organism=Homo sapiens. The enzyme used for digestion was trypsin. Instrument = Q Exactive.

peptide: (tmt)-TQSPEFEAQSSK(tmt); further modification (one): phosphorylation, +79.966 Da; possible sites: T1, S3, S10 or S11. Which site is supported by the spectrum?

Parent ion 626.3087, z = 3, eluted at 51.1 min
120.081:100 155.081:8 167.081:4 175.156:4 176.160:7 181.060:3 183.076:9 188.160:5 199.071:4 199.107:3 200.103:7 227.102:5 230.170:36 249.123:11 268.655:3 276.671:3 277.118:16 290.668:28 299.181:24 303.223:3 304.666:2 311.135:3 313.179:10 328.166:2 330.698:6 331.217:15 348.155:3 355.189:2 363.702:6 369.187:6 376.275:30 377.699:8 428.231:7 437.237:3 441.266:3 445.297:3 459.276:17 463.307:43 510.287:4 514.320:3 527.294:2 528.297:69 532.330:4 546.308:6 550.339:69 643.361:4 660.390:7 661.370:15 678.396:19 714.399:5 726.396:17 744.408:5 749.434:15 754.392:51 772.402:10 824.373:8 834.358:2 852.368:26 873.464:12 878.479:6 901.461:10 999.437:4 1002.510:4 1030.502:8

b1+ at 331.217 and b2+ at 459.276 will fit S3 but will not fit T1. The assignment to S3 agrees with y3+ at 550.339, y4+ at 678.396 and b5+ at 852.368, while the assignment to S10 does not. y2+ at 463.307, y3+ at 550.339 and b5+ at 852.368 will fit S3 but will not fit S11. The modification resides on S3; written in full, (tmt)-TQS(ph)PEFEAQSSK(tmt).

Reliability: secure
What each peak is: 120.08 = immonium F, 199.11 = internal-PE-CO, 200.10 = internal-AQ, 227.10 = internal-PE, 230.17 = tag ion, 249.12 = internal-EF-CO, 277.12 = internal-EF, 303.22 = a1+, 330.70 = y4-H2O++, 331.22 = b1+, 348.16 = internal-FEA, 376.28 = y1+, 441.27 = b2-H2O+, 445.30 = y2-H2O+, 459.28 = b2+, 463.31 = y2+, 528.30 = b3-H3PO4+, 532.33 = y3-H2O+, 550.34 = y3+, 660.39 = y4-H2O+, 661.37 = y4-NH3+, 678.40 = y4+, 749.43 = y5+, 754.39 = b5-H3PO4+, 824.37 = a5+, 834.36 = b5-H2O+, 852.37 = b5+, 878.48 = y6+, 901.46 = b6-H3PO4+, 999.44 = b6+, 1030.50 = b7-H3PO4+